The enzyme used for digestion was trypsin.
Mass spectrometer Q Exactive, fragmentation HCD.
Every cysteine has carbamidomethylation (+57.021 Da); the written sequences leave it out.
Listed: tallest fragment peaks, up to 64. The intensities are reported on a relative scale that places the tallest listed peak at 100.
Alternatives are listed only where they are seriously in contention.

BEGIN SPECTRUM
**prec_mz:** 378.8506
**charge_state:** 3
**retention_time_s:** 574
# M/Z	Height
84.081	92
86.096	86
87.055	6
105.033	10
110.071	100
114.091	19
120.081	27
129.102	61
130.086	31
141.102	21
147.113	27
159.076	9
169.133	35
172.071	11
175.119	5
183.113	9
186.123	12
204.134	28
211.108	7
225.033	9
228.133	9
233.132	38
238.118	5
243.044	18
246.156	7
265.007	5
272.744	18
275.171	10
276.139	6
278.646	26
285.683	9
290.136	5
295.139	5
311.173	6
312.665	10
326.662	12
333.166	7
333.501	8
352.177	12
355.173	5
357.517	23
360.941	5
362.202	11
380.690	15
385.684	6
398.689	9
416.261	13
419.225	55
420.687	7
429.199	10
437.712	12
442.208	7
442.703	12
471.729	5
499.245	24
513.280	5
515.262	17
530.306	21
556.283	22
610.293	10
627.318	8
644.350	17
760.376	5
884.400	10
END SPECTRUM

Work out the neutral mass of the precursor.
1133.530 Da; that is (m/z − 1.00728) times 3.

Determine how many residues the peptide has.
Its length is 11 residues.

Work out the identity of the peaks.
84.081 (Imm-K-17), 86.096 (Imm-L/I), 87.055 (Imm-N), 110.071 (Imm-H), 120.081 (Imm-F), 129.102 (y1-18), 130.086 (y1-17), 147.113 (y1), 159.076 (int(SA)), 172.071 (int(NG)), 186.123 (y2-18), 204.134 (y2), 228.133 (int(IN)), 233.132 (a2), 275.171 (y3), 278.646 (y6(2+)), 311.173 (b3-64), 352.177 (y7(2+)), 357.517 (p-64(3+)), 362.202 (y4), 380.690 (y8(2+)), 419.225 (y5), 429.199 (y9-17(2+)), 437.712 (y9(2+)), 515.262 (b5-64), 556.283 (y6), 760.376 (y8)

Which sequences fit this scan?
M[Oxidation]INGFHGSAGK
Posterior probability: 99%
Lower-ranked matches: none